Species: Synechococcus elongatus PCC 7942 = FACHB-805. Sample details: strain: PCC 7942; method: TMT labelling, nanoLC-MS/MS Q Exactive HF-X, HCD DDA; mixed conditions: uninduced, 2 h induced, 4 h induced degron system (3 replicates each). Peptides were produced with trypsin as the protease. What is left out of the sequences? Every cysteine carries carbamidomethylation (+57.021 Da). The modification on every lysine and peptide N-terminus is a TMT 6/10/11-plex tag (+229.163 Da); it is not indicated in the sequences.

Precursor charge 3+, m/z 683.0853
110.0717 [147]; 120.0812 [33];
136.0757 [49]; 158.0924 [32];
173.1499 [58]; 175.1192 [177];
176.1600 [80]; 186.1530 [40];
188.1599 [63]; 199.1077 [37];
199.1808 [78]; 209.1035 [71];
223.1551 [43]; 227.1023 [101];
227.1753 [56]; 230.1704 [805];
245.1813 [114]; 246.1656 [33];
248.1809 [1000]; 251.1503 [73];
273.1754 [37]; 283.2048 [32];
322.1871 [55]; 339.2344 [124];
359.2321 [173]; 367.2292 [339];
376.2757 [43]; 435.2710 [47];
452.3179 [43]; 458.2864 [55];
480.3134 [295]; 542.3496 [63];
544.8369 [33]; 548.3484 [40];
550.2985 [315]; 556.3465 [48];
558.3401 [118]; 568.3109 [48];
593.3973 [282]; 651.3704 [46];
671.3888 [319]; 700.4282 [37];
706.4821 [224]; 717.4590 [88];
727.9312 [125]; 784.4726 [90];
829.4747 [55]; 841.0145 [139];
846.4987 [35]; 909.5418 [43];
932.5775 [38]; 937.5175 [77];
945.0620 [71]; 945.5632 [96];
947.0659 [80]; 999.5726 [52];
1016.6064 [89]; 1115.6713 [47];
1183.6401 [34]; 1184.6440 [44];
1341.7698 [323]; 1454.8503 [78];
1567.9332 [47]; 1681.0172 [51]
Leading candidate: HLILPEVGLEGQKR
Confidence: secure
Elemental formula: C87[13C]8H161N23[15N]2O24; Theoretical neutral mass: 2046.2355 Da; Mass error: -0.7 ppm; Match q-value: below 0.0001; Order taken from the database: P5-E6, G11-K13
Identified fragments:
110.0717 [147] = immonium H; 120.0812 [33] = unknown;
136.0757 [49] = unknown; 158.0924 [32] = y1-NH3;
173.1499 [58] = unknown; 175.1192 [177] = y1;
176.1600 [80] = unknown; 186.1530 [40] = unknown;
188.1599 [63] = unknown; 199.1077 [37] = int. PE-CO;
199.1808 [78] = int. LI-CO; 209.1035 [71] = unknown;
223.1551 [43] = unknown; 227.1023 [101] = int. PE;
227.1753 [56] = int. LI; 230.1704 [805] = tag ion;
245.1813 [114] = unknown; 246.1656 [33] = unknown;
248.1809 [1000] = unknown; 251.1503 [73] = unknown;
273.1754 [37] = unknown; 283.2048 [32] = unknown;
322.1871 [55] = unknown; 339.2344 [124] = a1;
359.2321 [173] = y4++; 367.2292 [339] = b1;
376.2757 [43] = unknown; 435.2710 [47] = unknown;
452.3179 [43] = a2; 458.2864 [55] = unknown;
480.3134 [295] = b2; 542.3496 [63] = unknown;
544.8369 [33] = b8++; 548.3484 [40] = unknown;
550.2985 [315] = unknown; 556.3465 [48] = unknown;
558.3401 [118] = y8++; 568.3109 [48] = unknown;
593.3973 [282] = b3; 651.3704 [46] = unknown;
671.3888 [319] = y10++; 700.4282 [37] = y4-NH3;
706.4821 [224] = b4; 717.4590 [88] = y4;
727.9312 [125] = y11++; 784.4726 [90] = y12++;
829.4747 [55] = y5-NH3; 841.0145 [139] = y13++;
846.4987 [35] = y5; 909.5418 [43] = unknown;
932.5775 [38] = b6; 937.5175 [77] = unknown;
945.0620 [71] = unknown; 945.5632 [96] = unknown;
947.0659 [80] = unknown; 999.5726 [52] = y7-NH3;
1016.6064 [89] = y7; 1115.6713 [47] = y8;
1183.6401 [34] = unknown; 1184.6440 [44] = unknown;
1341.7698 [323] = y10; 1454.8503 [78] = y11;
1567.9332 [47] = y12; 1681.0172 [51] = y13